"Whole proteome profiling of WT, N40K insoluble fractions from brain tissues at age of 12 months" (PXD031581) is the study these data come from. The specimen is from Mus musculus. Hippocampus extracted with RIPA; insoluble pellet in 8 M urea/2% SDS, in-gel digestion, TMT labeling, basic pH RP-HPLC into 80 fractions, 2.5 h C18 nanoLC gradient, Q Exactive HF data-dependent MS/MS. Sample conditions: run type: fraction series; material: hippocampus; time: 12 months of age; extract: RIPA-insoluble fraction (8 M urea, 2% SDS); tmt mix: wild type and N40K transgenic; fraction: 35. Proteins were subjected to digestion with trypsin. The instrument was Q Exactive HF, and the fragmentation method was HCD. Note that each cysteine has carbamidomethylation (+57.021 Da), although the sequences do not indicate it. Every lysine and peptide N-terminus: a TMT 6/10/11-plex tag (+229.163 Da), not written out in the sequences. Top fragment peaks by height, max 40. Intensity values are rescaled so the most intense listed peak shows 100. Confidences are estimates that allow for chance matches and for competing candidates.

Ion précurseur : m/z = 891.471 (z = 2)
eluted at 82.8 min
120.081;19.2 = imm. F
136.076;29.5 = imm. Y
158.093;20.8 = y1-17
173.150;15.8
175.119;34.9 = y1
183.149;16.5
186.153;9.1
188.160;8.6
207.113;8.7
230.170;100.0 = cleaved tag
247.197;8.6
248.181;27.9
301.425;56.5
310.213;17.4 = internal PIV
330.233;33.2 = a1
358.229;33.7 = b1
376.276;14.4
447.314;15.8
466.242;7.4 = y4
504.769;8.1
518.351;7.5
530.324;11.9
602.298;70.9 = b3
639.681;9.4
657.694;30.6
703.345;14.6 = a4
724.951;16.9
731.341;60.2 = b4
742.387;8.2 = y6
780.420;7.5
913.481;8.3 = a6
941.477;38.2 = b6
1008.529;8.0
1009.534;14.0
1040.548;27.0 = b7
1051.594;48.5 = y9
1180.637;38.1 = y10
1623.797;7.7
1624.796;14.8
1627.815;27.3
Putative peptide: QEDEPIVYLGSFR (99%)
Mods: only the fixed ones | Intensity explained: 64% | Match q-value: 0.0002 | Precursor neutral mass: 1780.927 Da